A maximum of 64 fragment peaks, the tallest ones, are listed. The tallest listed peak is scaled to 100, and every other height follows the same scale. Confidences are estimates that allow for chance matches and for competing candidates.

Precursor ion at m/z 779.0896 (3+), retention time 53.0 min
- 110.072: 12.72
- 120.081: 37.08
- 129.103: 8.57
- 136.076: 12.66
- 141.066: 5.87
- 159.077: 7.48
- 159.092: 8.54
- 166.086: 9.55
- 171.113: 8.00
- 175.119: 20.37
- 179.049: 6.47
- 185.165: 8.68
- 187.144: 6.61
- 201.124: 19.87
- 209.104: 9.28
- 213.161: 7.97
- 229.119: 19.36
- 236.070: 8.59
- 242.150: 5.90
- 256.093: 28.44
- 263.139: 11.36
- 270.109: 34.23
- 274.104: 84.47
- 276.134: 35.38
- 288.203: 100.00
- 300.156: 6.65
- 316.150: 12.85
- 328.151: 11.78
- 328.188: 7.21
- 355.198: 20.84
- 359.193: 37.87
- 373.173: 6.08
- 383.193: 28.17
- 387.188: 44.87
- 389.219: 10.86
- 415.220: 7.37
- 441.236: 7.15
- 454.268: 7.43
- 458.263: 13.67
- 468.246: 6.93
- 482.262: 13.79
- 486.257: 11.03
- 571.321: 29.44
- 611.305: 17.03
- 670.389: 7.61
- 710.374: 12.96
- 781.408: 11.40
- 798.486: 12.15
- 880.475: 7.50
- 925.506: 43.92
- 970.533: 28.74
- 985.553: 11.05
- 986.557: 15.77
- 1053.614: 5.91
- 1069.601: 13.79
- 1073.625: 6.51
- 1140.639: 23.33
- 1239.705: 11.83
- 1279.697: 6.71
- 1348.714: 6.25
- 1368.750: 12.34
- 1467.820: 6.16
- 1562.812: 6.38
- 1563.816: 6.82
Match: ASDLVPGDIVEVAVGDKVPADIR
Probability correct: 99%
Elemental formula: C102H171N27O35; Theoretical neutral mass: 2334.2431 Da; Intensity explained: 69%
Annotated peaks: 288.203 (y2+) | 274.104 (b3+) | 387.188 (b4+) | 925.506 (y18++) | 359.193 (a4+) | 270.109 (int PGD) | 571.321 (y5+) | 970.533 (y9+) | 256.093 (b3-H2O+) | 383.193 (int PGDI) | 1140.639 (y11+) | 175.119 (y1+) | 201.124 (int DL-CO) | 229.119 (int DL) | 611.305 (int PGDIVE) | 482.262 (int PGDIV) | 1069.601 (y10+) | 458.263 (a5+) | 316.150 (int SDL) | 1368.750 (y13+) | 798.486 (y7+) | 1239.705 (y12+) | 486.257 (b5+) | 185.165 (int LV-CO) | 171.113 (int VA) | 213.161 (int LV) | 670.389 (y6+) | 159.077 (b2+) | 415.220 (int SDLV) | 328.188 (int DLV) | 468.246 (b5-H2O+) | 300.156 (int EVA) | 1467.820 (y14+) | 141.066 (b2-H2O+)

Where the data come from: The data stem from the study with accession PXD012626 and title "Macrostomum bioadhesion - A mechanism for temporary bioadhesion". The sample is from Macrostomum lignano. The proteins were cleaved with trypsin. Data were collected with HCD fragmentation on Q Exactive.